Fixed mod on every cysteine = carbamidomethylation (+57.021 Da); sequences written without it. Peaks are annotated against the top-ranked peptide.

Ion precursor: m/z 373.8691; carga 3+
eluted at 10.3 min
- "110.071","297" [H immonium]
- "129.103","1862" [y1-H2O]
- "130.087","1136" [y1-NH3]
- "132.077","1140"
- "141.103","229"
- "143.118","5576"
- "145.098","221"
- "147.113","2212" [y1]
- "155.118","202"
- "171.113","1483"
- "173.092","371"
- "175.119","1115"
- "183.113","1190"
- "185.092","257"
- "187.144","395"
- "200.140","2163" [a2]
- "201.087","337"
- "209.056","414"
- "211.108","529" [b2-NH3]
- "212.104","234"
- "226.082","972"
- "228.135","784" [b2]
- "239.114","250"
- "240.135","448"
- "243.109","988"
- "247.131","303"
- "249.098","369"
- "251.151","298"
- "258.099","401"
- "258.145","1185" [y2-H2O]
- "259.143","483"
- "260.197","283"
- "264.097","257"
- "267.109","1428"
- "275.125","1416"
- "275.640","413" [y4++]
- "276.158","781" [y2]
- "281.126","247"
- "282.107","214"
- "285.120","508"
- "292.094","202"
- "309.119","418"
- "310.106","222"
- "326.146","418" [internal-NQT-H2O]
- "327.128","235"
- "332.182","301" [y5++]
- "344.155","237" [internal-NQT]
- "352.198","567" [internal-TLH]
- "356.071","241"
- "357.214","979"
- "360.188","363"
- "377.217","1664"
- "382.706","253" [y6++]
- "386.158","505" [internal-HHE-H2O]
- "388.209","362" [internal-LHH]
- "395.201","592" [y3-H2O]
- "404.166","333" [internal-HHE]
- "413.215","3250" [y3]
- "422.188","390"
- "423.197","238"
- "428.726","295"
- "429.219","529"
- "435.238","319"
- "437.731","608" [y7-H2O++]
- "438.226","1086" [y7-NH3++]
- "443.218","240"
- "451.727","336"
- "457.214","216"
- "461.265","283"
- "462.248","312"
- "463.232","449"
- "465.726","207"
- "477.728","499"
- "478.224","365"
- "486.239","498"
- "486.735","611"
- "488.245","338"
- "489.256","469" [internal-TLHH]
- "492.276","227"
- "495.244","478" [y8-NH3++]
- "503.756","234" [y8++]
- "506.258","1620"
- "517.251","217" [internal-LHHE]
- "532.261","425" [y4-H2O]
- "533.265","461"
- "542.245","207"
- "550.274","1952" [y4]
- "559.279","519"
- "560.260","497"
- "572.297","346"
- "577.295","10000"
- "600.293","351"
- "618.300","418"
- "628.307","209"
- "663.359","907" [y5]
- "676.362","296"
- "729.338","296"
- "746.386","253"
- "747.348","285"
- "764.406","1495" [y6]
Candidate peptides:
  LNQTLHHEK, 99%
Modified residues: none | Calculated mass: 1118.5833 Da | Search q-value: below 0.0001 | Measured neutral mass: 1118.585 Da | Stretches of unproven order: none

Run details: The specimen is from Moorella thermoacetica ATCC 39073. The sample: strain: ATCC 39073. Protease: trypsin. The instrument in this experiment was Orbitrap Fusion Lumos; ions were fragmented by HCD.